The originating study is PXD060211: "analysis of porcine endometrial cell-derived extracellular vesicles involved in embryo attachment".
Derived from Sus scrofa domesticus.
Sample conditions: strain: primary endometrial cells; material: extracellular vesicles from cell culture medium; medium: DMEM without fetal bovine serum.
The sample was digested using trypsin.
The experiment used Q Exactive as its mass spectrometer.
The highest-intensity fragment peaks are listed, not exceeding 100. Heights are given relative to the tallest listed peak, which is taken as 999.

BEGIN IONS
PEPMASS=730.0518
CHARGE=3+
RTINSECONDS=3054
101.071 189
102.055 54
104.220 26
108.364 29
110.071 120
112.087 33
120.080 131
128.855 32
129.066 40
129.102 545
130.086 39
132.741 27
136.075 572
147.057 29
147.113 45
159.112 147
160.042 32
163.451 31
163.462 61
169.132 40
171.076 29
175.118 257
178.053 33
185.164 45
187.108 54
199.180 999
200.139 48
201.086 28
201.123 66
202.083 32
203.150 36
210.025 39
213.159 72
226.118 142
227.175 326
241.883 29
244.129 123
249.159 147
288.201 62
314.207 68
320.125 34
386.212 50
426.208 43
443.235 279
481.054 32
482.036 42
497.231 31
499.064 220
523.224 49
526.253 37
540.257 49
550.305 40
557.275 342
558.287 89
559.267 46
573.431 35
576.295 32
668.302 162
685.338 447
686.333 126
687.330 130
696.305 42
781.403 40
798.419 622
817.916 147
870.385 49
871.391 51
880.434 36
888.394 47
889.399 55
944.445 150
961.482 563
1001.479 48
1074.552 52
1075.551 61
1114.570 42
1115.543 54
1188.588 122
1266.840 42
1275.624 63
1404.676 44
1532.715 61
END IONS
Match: LISVDKEQSNIYLQNGPNR
Confidence in the match: 99%
Alternatives: none
Modified residues: none | Mass error: +2.4 ppm | Intensity explained: 62% | Backbone bonds with an ion: 11 of 18 | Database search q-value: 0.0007 | Measured neutral mass: 2187.134 Da | Residues the ladder does not order: V4-Q8, S9-N10, P17-N18
Annotation: 175.12 (y1 +R), 386.21 (y3 +PN), 443.24 (y4 +G), 557.28 (y5 +N), 685.34 (y6 +Q), 798.42 (y7 +L), 961.48 (y8 +Y), 1074.55 (y9 +I), 1275.62 (y11 +SN), 227.18 (b2 +LI), 314.21 (b3 +S), 1114.57 (b10), 426.21 (y4-17), 540.26 (y5-17), 668.30 (y6-17), 781.40 (y7-17), 944.45 (y8-17), 199.18 (a2), 159.11 (int(SV-28)), 187.11 (int(SV)), 201.12 (int(IS)), 202.08 (int(SN)), 244.13 (int(DK)), 101.07 (imm Q), 102.06 (imm E), 112.09 (imm R-17), 136.08 (imm Y), 1075.55 (y9 M+1)